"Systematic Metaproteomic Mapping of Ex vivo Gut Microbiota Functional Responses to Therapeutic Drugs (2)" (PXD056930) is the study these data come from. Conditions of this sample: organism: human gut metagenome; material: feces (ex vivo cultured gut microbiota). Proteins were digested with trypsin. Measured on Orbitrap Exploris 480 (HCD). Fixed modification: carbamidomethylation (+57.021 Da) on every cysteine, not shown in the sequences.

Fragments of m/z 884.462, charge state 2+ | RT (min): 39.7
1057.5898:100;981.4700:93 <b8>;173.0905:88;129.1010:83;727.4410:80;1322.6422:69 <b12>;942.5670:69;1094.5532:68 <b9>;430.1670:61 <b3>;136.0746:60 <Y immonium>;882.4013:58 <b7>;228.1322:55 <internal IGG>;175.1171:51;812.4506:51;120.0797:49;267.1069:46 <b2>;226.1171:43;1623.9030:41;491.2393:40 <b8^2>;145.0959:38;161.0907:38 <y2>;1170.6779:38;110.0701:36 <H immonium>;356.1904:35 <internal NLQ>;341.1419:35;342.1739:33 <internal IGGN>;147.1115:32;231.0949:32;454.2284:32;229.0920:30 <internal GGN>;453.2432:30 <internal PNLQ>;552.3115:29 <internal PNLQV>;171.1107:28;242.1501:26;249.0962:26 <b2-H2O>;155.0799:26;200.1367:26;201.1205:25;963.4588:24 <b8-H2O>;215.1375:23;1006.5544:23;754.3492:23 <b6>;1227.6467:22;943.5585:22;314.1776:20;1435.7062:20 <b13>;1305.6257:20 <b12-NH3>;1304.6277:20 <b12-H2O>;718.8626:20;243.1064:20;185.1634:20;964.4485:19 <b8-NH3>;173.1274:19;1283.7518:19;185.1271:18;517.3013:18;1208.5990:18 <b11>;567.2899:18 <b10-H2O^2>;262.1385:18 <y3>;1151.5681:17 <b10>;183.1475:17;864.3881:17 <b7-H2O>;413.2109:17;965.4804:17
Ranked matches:
1) EHYPNLQVIGGNIATAA (90%)
Modifications: none
Formula: C78H122N22O25
Explained intensity: 44%
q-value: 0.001
Specificity: one end was not made by the enzyme